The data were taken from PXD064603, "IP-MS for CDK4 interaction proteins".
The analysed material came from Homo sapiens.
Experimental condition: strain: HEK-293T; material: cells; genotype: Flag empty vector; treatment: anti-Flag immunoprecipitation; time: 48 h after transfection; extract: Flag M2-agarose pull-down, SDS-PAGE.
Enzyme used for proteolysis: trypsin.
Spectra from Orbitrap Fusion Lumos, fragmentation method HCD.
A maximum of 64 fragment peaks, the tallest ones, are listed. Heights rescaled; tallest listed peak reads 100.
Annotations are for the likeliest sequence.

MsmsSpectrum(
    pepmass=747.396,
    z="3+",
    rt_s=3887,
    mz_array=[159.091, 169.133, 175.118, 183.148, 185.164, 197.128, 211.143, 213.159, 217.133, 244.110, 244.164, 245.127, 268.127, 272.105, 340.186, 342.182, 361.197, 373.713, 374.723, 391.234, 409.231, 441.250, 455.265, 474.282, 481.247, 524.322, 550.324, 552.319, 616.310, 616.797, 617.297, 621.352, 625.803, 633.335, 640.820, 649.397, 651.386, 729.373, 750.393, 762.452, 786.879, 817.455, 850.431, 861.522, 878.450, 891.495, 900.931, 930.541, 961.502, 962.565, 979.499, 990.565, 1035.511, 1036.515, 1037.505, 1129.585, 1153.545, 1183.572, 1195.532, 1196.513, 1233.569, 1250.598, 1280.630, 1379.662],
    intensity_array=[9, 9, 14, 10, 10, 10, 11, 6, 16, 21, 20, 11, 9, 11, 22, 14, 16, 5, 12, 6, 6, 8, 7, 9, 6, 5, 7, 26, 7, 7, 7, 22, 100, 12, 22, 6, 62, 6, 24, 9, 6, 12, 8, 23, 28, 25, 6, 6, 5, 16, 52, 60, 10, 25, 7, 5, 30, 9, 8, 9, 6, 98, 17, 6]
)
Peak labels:
175.12 → y1+ +R
361.20 → y2+ +W
474.28 → y3+ +L
621.35 → y4+ +F
750.39 → y5+ +E
878.45 → y6+ +Q
979.50 → y7+ +T
1153.55 → y8+ +C[Propionamide]
1250.60 → y9+ +P
625.80 → y9++
197.13 → b2+ +VP
441.25 → b4+ +PF
651.39 → b6+ +PL
861.52 → b8+ +PL
990.57 → b9+ +E
481.25 → y7-H2O++
1233.57 → y9-NH3+
616.80 → y9-H2O++
786.88 → y12-NH3++
169.13 → a2+
962.57 → a9+
183.15 → int. PL-CO
211.14 → int. PL
217.13 → int. PF-CO
244.11 → int. PC[Propionamide]-CO
245.13 → int. PF
272.11 → int. PC[Propionamide]
340.19 → int. PLE
342.18 → int. PPF
455.27 → int. PFPL
550.32 → int. PLPLE
552.32 → int. PPFPL
159.09 → W immonium
617.30 → y9-H2O++ iso1
Hits:
1) VPPFPLPLEPC[Propionamide]TQEFLWR, probability 0.90
Elemental formula: C108H158N24O26S
Calculated mass: 2239.1500 Da
Explained intensity: 72%
Cleavages seen: 13 of 17
Protein match: General transcription factor 3C polypeptide 1 (GTF3C1, Q12789)
Neutral mass: 2239.166 Da